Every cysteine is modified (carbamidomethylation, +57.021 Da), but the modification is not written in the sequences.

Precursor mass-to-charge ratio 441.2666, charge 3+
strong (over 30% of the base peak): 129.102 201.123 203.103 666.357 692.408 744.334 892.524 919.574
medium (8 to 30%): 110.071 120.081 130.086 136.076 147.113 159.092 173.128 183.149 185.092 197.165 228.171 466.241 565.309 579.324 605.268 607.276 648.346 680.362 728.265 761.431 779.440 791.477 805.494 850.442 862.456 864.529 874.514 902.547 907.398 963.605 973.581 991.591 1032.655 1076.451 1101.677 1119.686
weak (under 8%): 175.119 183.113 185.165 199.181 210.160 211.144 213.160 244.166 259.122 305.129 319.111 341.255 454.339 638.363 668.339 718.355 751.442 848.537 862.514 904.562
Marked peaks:
203.103 → y2 +PS
228.171 → b2 +KV
341.255 → b3 +I
454.339 → b4 +I
919.574 → b8
1032.655 → b9 +I
1119.686 → b10 +S
185.092 → y2-18
850.442 → y8-18
210.160 → b2-18
211.144 → b2-17
902.547 → b8-17
1101.677 → b10-18
466.241 → int(PRPD)
579.324 → int(PRPDI)
666.357 → int(PRPDIS)
Best candidate: KVIIPRPDISPS
ID confidence: secure
Modified residues: none; Molecular formula: C60H104N16O17; Calculated monoisotopic mass: 1320.7765 Da; Precursor mass error: +1.1 ppm; Cleavage: one end was not made by the enzyme

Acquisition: Digestion of the proteins employed trypsin. Note that the instrument was Orbitrap Exploris 480.